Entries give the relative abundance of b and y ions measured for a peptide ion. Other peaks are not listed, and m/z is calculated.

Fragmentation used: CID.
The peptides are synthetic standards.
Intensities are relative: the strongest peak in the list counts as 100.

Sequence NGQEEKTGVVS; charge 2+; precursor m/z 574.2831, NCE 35
205.118		8.0 y2,
300.130		3.0 b3,
429.173		6.0 b4,
462.256		3.0 y5,
472.228		32.0 b9++,
488.751		5.0 y9++,
517.262		5.0 y10++,
521.762		100.0 b10++,
558.215		15.0 b5,
590.351		5.0 y6,
686.310		4.0 b6,
719.393		10.0 y7,
787.358		3.0 b7,
844.380		3.0 b8,
848.436		10.0 y8,
943.448		66.0 b9

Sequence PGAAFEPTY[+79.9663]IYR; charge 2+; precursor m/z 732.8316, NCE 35
226.119		5.0 b3,
297.156		9.0 b4,
338.182		3.0 y2,
444.224		14.0 b5,
446.702		1.0 y6++,
451.266		2.0 y3,
573.267		30.0 b6,
584.757		1.0 y8++,
620.276		2.0 y9++,
655.794		1.0 y10++,
684.305		6.0 y11++,
694.296		2.0 y4,
795.344		2.0 y5,
892.396		100.0 y6,
1014.397		1.0 b9,
1021.439		17.0 y7,
1127.481		2.0 b10,
1168.507		25.0 y8,
1239.545		9.0 y9,
1290.544		2.0 b11,
1310.582		1.0 y10,
1367.603		2.0 y11

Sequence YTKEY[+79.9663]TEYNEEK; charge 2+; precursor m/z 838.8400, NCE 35
265.118		1.0 b2,
276.155		4.0 y2,
393.213		3.0 b3,
405.198		3.0 y3,
519.241		10.0 y4,
522.256		9.0 b4,
636.745		2.0 b9++,
682.304		18.0 y5,
701.266		2.0 b10++,
706.784		100.0 y10++,
757.308		25.0 y11++,
765.286		10.0 b5,
811.347		8.0 y6,
866.333		3.0 b6,
912.395		14.0 y7,
995.376		10.0 b7,
1155.424		24.0 y8,
1158.439		9.0 b8,
1272.482		4.0 b9,
1284.467		24.0 y9,
1401.525		12.0 b10,
1412.562		3.0 y10,
1513.609		2.0 y11,
1530.567		8.0 b11

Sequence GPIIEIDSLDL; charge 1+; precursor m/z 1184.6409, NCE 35
381.250		1.0 b4,
510.292		9.0 b5,
562.272		2.0 y5,
623.376		26.0 b6,
675.356		21.0 y6,
738.403		21.0 b7,
804.399		4.0 y7,
825.435		23.0 b8,
917.483		4.0 y8,
938.519		80.0 b9,
1053.546		100.0 b10,
1127.619		3.0 y10

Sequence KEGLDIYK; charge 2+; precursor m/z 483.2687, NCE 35
147.113		7.0 y1,
258.145		3.0 b2,
310.176		16.0 y2,
354.700		2.0 y6++,
410.216		3.0 b7++,
419.221		1.0 y7++,
423.260		61.0 y3,
428.250		3.0 b4,
538.287		6.0 y4,
543.277		38.0 b5,
656.361		13.0 b6,
708.393		59.0 y6,
819.425		41.0 b7,
837.435		100.0 y7

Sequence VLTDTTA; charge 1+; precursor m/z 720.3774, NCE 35
213.160		4.6 b2,
292.150		5.7 y3,
314.207		5.7 b3,
407.177		4.6 y4,
429.234		18.4 b4,
508.225		26.4 y5,
530.282		80.5 b5,
621.309		3.4 y6,
631.330		100.0 b6

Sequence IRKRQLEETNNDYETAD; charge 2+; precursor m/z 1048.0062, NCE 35
398.287		2.2 b3,
554.389		3.3 b4,
634.857		2.2 b10++,
682.447		1.1 b5,
691.879		8.9 b11++,
749.392		100.0 b12++,
795.531		6.7 b6,
830.924		3.3 b13++,
895.445		24.4 b14++,
913.414		1.1 y15++,
924.574		8.9 b7,
945.969		2.2 b15++,
981.487		32.2 b16++,
991.464		8.9 y16++,
1268.707		2.2 b10,
1382.750		1.1 b11,
1697.725		1.1 y14,
1825.820		1.1 y15

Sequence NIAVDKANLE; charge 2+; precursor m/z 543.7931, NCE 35
228.134		35.0 b2,
261.145		7.0 y2,
299.171		21.0 b3,
375.187		2.0 y3,
394.711		2.0 y7++,
398.240		12.0 b4,
413.725		5.0 b8++,
430.230		6.0 y8++,
446.225		3.0 y4,
470.267		16.0 b9++,
486.772		7.0 y9++,
513.267		5.0 b5,
574.320		3.0 y5,
641.362		2.0 b6,
689.346		26.0 y6,
712.399		5.0 b7,
788.415		27.0 y7,
826.442		11.0 b8,
859.452		100.0 y8,
939.526		15.0 b9

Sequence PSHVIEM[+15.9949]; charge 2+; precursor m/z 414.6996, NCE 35
166.053		28.0 y1,
267.655		2.0 b5++,
295.096		28.0 y2,
322.151		13.0 b3,
332.177		12.0 b6++,
366.173		2.0 y6++,
408.180		50.0 y3,
421.219		18.0 b4,
507.248		6.0 y4,
534.303		100.0 b5,
663.346		43.0 b6,
731.339		1.0 y6

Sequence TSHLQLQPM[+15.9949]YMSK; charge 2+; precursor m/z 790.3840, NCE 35
234.145		1.0 y2,
326.146		5.0 b3,
365.185		3.0 y3,
404.719		1.0 b7++,
439.230		7.0 b4,
507.243		2.0 y8++,
526.763		2.0 b9++,
528.249		3.0 y4,
567.289		8.0 b5,
571.273		2.0 y9++,
608.295		2.0 b10++,
627.815		3.0 y10++,
673.815		4.0 b11++,
675.284		12.0 y5,
680.373		12.0 b6,
696.344		24.0 y11++,
717.331		7.0 b12++,
739.860		2.0 y12++,
772.337		100.0 y6,
808.431		18.0 b7,
900.395		7.0 y7,
1013.479		12.0 y8,
1052.519		3.0 b9,
1141.538		12.0 y9,
1215.583		1.0 b10,
1254.622		7.0 y10,
1346.623		3.0 b11,
1433.655		2.0 b12

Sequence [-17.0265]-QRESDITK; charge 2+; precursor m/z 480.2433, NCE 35
147.113		9.0 y1,
248.160		14.0 y2,
268.140		4.0 b2,
300.125		1.0 b5++,
361.245		36.0 y3,
397.183		3.0 b3,
407.190		14.0 b7++,
424.727		1.0 y7++,
563.304		6.0 y5,
599.242		100.0 b5,
692.346		6.0 y6,
712.326		36.0 b6,
813.374		30.0 b7

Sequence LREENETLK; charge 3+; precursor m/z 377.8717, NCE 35
147.113		21.4 y1,
200.121		3.6 b3++,
260.197		28.6 y2,
264.642		32.2 b4++,
270.192		21.4 b2,
302.669		14.3 y5++,
321.664		60.7 b5++,
361.245		100.0 y3,
386.185		32.2 b6++,
399.235		7.1 b3,
431.711		3.6 y7++,
436.709		10.7 b7++,
490.287		46.4 y4,
493.251		3.6 b8++,
509.762		14.3 y8++,
528.278		28.6 b4,
604.330		14.3 y5,
642.321		10.7 b5

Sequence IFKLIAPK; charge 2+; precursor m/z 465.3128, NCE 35
147.113		2.0 y1,
244.166		18.0 y2,
261.160		15.0 b2,
315.203		17.0 y3,
335.237		20.0 y6++,
389.255		4.0 b3,
408.771		43.0 y7++,
428.287		17.0 y4,
502.339		12.0 b4,
541.371		43.0 y5,
615.423		13.0 b5,
669.466		100.0 y6,
686.460		19.0 b6,
783.513		3.0 b7,
816.534		19.0 y7